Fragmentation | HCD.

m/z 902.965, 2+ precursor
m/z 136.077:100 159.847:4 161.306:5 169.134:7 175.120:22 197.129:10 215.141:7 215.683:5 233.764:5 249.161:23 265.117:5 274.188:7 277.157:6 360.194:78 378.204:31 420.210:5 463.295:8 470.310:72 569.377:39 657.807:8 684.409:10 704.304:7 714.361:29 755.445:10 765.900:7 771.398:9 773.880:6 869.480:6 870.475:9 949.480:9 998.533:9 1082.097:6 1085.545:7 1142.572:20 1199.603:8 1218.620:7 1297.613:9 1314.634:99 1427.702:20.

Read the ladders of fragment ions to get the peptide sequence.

Precursor m/z = 902.965, charge = 2+, neutral mass = 1803.915 Da.

y fragments, read from the C-terminus, starting with one water and one proton (19.018):
y1 175.120: +156.102 = R
y2 274.188: +99.068 = V
y4 470.310: +196.122 = possibly P + V
y5 569.377: +99.067 = V
y6 684.409: +115.032 = D
y7 755.445: +71.036 = A
y8 869.480: +114.035 = N
y9 998.533: +129.053 = E
y11 1142.572: +144.039 = possibly G + S
y12 1199.603: +57.031 = G
y13 1314.634: +115.031 = possibly D
y14 1427.702: +113.068 = L/I
From the end of the y ladder to the whole peptide (MH+): 377.22 = a gap (residues unknown)

b ions in order from the N-terminus, measured from a proton (1.007):
b2 215.141: +214.134 = possibly L/I + T
b3 378.204: +163.063 = Y

Sequence with mass gaps: [214.134 Da]YL[115.031 Da]G[144.039 Da]ENADV[196.122 Da]VR. Mass does not tell L from I, so L stands for either.

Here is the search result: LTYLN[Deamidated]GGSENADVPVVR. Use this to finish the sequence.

214.134 = LT (calculated 214.132)
115.031 = N[Deamidated] (calculated 115.027)
144.039 = GS (calculated 144.053)
196.122 = PV (calculated 196.121)
Peptide mass: 1803.900 Da (calculated).

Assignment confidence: 99%
Assignments:
- y1+ +R, 175.120
- y2+ +V, 274.188
- y4+ +PV, 470.310
- y5+ +V, 569.377
- y6+ +D, 684.409
- y7+ +A, 755.445
- y8+ +N, 869.480
- y9+ +E, 998.533
- y10+ +S, 1085.545
- y11+ +G, 1142.572
- y12+ +G, 1199.603
- y13+ +N[Deamidated], 1314.634
- y13++, 657.807
- y14+ +L, 1427.702
- y14++, 714.361
- b2+ +LT, 215.141
- b3+ +Y, 378.204
- y13-NH3+, 1297.613
- b2-H2O+, 197.129
- b3-H2O+, 360.194
- internal YL-CO, 249.161
- internal TY, 265.117
- internal YL, 277.157
- imm(Y), 136.077